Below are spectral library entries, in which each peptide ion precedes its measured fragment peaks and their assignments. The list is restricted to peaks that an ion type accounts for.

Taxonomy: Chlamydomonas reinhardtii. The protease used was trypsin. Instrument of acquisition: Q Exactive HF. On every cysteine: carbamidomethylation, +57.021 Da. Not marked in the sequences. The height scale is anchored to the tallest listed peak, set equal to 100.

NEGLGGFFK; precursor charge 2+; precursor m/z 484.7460
102.055, 4 [immonium E]
120.081, 13 [immonium F]
130.086, 5 [y1-NH3+]
147.113, 8 [y1+]
216.097, 13 [a2+]
226.081, 9 [b2-H2O+]
244.092, 13 [b2+]
276.168, 5 [y2-H2O+]
294.181, 28 [y2+]
301.112, 6 [b3+]
441.250, 9 [y3+]
498.272, 9 [y4+]
555.292, 87 [y5+]
668.381, 19 [y6+]
725.398, 100 [y7+]
Est. probability: 99%